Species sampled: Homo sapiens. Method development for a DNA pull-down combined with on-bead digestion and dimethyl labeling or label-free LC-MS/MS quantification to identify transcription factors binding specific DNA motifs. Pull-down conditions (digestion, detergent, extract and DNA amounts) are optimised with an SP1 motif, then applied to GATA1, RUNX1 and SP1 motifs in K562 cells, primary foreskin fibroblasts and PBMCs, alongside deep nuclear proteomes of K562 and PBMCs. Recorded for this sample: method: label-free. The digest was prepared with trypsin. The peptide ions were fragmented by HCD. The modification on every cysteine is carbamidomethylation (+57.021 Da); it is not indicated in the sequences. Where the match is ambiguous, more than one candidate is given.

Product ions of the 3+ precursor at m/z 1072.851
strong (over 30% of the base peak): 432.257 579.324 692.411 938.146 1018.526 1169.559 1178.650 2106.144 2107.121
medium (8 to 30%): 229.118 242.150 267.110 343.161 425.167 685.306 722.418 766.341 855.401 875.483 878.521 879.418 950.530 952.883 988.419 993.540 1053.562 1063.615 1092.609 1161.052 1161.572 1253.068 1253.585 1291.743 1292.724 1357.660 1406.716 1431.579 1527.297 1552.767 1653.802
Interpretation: FEFQDVIPPDDFLTSDEEVDSVLFGSLR
Confidence: strong, 90%
Formula: C146H214N32O50
Protein: Helicase-like transcription factor (HLTF, Q14527)
Species: Homo sapiens
Annotated peaks:
432.257	y(4)
579.324	y(5)
692.411	y(6)
878.521	y(8)
993.540	y(9)
1092.609	y(10)
1552.767	y(14)
1653.802	y(15)
1169.559	y(21)++
766.341	b(6)
879.418	b(7)
1161.052	y(21)-NH3++
343.161	int(QDV)
425.167	int(PPDD)